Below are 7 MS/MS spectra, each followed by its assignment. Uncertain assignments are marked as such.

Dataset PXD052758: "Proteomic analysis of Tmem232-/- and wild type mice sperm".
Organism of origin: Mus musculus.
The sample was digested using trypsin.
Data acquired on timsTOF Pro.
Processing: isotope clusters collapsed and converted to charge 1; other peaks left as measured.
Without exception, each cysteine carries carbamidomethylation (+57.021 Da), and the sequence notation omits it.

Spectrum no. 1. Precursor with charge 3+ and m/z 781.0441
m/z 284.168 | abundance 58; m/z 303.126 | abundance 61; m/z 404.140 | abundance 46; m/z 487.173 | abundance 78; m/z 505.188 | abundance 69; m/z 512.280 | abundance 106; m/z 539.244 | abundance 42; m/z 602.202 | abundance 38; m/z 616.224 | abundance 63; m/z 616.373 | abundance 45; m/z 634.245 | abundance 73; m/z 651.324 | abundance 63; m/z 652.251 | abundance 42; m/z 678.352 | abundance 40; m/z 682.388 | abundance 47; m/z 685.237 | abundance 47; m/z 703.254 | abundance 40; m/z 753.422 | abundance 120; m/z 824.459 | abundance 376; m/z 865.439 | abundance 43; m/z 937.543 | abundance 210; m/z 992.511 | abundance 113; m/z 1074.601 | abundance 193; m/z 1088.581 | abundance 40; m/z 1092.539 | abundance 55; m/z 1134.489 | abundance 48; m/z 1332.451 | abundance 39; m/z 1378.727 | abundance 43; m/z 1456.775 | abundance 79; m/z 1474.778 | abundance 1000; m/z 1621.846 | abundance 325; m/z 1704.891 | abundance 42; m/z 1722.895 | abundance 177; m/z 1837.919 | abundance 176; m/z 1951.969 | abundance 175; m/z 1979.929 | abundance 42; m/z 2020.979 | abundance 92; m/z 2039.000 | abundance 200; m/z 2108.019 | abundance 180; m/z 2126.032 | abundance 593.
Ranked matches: {"SQSSNDTFPTAMHIAAAVEVHK": 0.99}
Error: -2.7 ppm
Intensity explained: 84%
Peak labels: [(1474.778, "y14"), (2126.032, "y20"), (824.459, "y8"), (1621.846, "y15"), (937.543, "y9"), (2039.000, "y19"), (1074.601, "y10"), (2108.019, "y20-H2O"), (1722.895, "y16"), (1837.919, "y17"), (1951.969, "y18"), (753.422, "y7"), (512.280, "y4"), (2020.979, "y19-H2O"), (1456.775, "y14-H2O"), (487.173, "b5-NH3"), (651.324, "PTAMHI internal"), (303.126, "b3"), (284.168, "y2"), (682.388, "y6"), (404.140, "SSND internal"), (1704.891, "y16-H2O"), (703.254, "b7-NH3"), (602.202, "b6-NH3")]

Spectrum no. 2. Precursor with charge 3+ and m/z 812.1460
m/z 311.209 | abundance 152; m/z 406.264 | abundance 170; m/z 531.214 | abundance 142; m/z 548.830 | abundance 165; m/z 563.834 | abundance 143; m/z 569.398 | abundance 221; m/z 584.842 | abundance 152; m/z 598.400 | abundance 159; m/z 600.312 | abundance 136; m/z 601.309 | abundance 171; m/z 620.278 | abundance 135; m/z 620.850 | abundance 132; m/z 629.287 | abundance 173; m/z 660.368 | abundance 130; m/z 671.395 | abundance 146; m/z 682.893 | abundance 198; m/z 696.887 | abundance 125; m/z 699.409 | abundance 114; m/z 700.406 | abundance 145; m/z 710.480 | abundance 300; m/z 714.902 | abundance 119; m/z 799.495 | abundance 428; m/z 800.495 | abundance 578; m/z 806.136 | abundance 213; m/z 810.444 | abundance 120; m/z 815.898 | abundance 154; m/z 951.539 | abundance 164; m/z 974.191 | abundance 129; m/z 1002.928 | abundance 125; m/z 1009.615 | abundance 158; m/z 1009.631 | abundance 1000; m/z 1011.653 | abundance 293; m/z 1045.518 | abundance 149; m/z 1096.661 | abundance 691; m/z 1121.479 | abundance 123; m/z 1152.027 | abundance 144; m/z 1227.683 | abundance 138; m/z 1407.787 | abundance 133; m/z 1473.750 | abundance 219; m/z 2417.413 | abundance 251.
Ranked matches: {"IKEILITAGGENVSPIPIETLVK": 0.60}
Peak labels: [(1009.631, "y9"), (1096.661, "y10"), (799.495, "y7"), (710.480, "b6"), (806.136, "parent-H2O+++"), (406.264, "b7++"), (548.830, "y10++"), (1407.787, "b14-H2O")]

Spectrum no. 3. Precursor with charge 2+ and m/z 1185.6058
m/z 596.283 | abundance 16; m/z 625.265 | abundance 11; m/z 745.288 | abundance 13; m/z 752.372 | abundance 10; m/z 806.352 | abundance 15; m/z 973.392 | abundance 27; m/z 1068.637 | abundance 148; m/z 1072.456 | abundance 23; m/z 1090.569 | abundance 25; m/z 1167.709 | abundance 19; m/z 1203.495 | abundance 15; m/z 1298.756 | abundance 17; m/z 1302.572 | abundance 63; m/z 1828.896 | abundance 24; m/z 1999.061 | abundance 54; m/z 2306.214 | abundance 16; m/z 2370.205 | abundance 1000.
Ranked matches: {"AQGDPM[+15.9949]EEVVMVPGVQNSLLLK": 0.90}
Error: -0.0 ppm
Intensity explained: 92%
Peak labels: [(2370.205, "parent"), (1068.637, "y10"), (1302.572, "b12"), (1999.061, "y18"), (973.392, "b9"), (1072.456, "b10"), (1167.709, "y11"), (1298.756, "y12"), (1203.495, "b11"), (745.288, "b7")]

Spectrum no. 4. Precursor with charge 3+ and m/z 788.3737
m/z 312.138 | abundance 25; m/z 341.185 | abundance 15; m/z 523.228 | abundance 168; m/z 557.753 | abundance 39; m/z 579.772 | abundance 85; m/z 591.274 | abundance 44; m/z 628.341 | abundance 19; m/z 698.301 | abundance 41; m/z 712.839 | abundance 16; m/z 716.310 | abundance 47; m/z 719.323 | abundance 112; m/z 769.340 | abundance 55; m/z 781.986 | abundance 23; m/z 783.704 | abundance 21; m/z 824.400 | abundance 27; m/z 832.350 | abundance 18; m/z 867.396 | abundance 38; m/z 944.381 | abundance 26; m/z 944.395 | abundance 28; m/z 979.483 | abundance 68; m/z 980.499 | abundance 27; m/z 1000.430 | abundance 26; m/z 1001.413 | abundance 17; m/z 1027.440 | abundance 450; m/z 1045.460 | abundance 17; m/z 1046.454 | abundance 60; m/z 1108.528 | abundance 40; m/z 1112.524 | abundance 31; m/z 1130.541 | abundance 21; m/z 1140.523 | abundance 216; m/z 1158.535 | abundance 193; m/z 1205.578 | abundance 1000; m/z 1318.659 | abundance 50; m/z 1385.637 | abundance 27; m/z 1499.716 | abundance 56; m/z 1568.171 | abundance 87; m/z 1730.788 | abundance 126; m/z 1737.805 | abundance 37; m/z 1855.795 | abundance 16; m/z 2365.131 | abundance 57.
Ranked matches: {"HGPGHETPMTIPELFQESAER": 0.90}
Error: -0.8 ppm
Intensity explained: 75%
Peak labels: [(1205.578, "y10"), (1027.440, "b10-H2O"), (1140.523, "b11-H2O"), (1158.535, "b11"), (523.228, "b10++"), (719.323, "y6"), (579.772, "b11++"), (979.483, "y8"), (1318.659, "y11"), (716.310, "b7"), (591.274, "y5"), (698.301, "b7-H2O"), (1108.528, "y9"), (944.395, "b9"), (824.400, "y14++"), (1130.541, "a11"), (1045.460, "b10")]

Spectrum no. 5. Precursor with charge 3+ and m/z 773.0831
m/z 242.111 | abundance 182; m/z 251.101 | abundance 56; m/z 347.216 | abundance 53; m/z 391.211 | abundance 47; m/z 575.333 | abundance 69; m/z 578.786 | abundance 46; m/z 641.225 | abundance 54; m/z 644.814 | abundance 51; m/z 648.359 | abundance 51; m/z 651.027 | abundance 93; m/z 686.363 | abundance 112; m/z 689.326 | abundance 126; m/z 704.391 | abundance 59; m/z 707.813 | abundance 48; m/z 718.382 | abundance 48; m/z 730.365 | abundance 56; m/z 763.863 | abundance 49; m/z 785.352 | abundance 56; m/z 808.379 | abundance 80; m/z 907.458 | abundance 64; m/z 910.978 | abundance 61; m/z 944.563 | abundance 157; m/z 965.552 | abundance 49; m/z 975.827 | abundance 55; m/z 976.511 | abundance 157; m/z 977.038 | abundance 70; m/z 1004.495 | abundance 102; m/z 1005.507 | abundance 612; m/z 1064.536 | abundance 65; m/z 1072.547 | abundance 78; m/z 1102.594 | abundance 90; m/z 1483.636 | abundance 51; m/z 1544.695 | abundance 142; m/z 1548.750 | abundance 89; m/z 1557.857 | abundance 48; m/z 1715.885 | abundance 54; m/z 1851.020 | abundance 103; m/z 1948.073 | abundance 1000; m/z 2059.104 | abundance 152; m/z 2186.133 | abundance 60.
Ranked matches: {"[+42.0106]-AGAQPGVHALQLKPVCVSDSLK": 0.90}
Error: +0.6 ppm
Intensity explained: 44%
Peak labels: [(1948.073, "y18"), (242.111, "b3"), (2059.104, "y19-NH3"), (1851.020, "y17"), (1004.495, "y9"), (1102.594, "y21++"), (808.379, "y7"), (1072.547, "b11"), (907.458, "y8"), (2186.133, "y21-H2O"), (648.359, "y6"), (1557.857, "y14")]

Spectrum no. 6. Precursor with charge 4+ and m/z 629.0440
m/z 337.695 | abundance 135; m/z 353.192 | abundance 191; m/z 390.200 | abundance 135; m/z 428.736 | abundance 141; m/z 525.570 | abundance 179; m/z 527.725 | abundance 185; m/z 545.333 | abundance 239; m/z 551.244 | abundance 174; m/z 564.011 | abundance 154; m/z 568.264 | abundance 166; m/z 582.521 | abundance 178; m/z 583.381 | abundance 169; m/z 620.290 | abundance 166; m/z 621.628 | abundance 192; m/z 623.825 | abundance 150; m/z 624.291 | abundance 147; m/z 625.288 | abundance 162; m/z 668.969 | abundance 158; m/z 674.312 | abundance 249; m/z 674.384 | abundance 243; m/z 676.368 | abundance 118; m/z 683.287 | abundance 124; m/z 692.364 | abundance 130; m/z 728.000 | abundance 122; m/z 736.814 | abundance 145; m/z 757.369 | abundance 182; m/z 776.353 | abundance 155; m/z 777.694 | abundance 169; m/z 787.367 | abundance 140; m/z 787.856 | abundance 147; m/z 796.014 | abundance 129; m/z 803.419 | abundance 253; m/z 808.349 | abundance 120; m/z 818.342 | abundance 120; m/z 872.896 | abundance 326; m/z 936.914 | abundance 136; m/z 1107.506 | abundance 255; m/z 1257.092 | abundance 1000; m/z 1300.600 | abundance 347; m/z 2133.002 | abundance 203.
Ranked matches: {"SVGHIFEMDDHDAQKEEEIRK": 0.90}
Error: -7.3 ppm
Intensity explained: 27%
Peak labels: [(803.419, "y6"), (674.384, "y5"), (545.333, "y4"), (2133.002, "y17"), (757.369, "y18+++"), (582.521, "y19++++"), (568.264, "y18++++"), (776.353, "y19+++"), (936.914, "y15++"), (337.695, "y5++"), (390.200, "IFE internal"), (683.287, "b12-H2O++")]

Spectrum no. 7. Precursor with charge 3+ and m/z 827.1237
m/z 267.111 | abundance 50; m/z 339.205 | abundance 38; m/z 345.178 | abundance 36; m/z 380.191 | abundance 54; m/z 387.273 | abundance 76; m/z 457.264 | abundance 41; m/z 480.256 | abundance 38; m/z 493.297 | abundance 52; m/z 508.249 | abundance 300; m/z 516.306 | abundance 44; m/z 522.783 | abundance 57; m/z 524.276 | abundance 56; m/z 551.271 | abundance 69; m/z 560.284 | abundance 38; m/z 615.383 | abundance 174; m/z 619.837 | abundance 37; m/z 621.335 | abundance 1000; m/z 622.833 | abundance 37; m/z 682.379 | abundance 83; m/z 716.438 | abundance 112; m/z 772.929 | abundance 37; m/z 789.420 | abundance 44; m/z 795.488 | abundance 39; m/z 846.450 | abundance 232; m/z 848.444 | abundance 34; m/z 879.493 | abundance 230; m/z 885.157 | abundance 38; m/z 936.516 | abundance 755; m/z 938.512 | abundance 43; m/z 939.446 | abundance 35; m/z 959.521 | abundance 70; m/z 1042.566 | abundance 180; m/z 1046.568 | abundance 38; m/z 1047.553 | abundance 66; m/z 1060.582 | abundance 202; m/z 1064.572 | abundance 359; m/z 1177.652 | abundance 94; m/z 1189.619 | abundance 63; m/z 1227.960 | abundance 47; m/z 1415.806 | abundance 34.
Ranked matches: {"[+42.0106]-SHIQIPAGLTELLQGYTVEVLR": 0.99}
Error: +0.4 ppm
Intensity explained: 86%
Peak labels: [(621.335, "b5"), (936.516, "y8"), (1064.572, "y9"), (508.249, "b4"), (846.450, "b8"), (879.493, "y7"), (1060.582, "b10"), (1042.566, "b10-H2O"), (615.383, "y5"), (716.438, "y6"), (1177.652, "y10"), (387.273, "y3"), (959.521, "b9"), (1047.553, "y9-NH3"), (1189.619, "b11"), (524.276, "y9-NH3++"), (380.191, "b3"), (267.111, "b2"), (789.420, "b7"), (516.306, "y4"), (457.264, "LTEL internal"), (339.205, "QIP internal"), (480.256, "a4"), (1046.568, "y9-H2O"), (1415.806, "b13")]